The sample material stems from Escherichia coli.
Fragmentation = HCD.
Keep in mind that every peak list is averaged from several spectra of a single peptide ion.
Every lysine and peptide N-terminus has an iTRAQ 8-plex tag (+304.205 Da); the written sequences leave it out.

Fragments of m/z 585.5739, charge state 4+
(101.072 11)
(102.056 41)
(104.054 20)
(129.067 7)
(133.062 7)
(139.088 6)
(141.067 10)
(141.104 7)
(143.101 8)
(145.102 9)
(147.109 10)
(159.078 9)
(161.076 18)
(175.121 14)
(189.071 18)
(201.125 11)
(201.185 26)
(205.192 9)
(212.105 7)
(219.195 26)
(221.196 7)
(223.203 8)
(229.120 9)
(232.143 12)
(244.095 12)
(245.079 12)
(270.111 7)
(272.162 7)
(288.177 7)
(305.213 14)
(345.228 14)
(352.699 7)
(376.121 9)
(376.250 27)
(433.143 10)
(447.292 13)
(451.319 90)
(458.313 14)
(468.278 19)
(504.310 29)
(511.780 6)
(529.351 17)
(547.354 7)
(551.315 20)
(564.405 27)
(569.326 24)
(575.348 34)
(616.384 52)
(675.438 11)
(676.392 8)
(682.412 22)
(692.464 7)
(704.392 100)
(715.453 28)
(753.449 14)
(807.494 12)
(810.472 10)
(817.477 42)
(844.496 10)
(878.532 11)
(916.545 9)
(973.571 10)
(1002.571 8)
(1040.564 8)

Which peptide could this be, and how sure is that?
AAGAELVGMEDLADQIK
Probability: 99%
Not ruled out: -

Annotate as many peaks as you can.
immonium Q = 101.072; immonium E = 102.056; immonium M = 104.054; internal AG = 129.067; internal GM-28 = 161.076; internal GM = 189.071; internal DL-28 = 201.125; internal DL = 229.120; internal DQ = 244.095; internal ED = 245.079; cleaved tag = 305.213; internal MED = 376.121; b(1) = 376.250; internal GMED = 433.143; b(2) = 447.292; y(1) = 451.319; b(3) = 504.310; a(4) = 547.354; y(2) = 564.405; b(4) = 575.348; y(3)-17 = 675.438; a(5) = 676.392; y(3) = 692.464; b(5) = 704.392; y(4) = 807.494; b(6) = 817.477; y(5) = 878.532; b(7) = 916.545; b(8) = 973.571

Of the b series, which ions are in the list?
b1, b2, b3, b4, b5, b6, b7 and b8.

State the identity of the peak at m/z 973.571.
The peak at m/z 973.571 is b(8): the first 8 residues (AAGAELVG), charge 1+.

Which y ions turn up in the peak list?
y1, y2, y3, y4 and y5.

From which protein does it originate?
Large ribosomal subunit protein uL1 (rplA, P0A7L0), residues 89 to 105.